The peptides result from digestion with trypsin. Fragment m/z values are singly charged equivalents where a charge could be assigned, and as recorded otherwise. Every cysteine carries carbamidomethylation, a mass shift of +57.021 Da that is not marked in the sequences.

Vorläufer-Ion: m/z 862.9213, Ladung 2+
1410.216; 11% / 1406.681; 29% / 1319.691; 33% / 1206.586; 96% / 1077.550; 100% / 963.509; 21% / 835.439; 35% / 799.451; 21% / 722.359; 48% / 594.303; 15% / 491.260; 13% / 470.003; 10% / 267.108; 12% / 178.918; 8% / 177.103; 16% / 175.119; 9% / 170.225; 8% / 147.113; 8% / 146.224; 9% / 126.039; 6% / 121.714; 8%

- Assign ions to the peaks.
  175.119 y1, 177.103 a2, 594.303 y4, 722.359 y5, 835.439 y6, 963.509 y7, 1077.550 y8, 1206.586 y9, 1319.691 y10, 1406.681 y11

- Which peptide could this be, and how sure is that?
  GFNSLENQIQQQYR (very high, 99%)

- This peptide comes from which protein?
  Protein alan shepard (LOC113502773, A0A7E5WHR8, Trichoplusia ni), residues 21 to 34.

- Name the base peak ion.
  That peak, m/z 1077.550, is y8: the last 8 residues (NQIQQQYR), charge 1+.

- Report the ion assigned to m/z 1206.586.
  Assignment for m/z 1206.586: y9, i.e. the last 9 residues (ENQIQQQYR), charge 1+.

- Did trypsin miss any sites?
  The peptide contains none.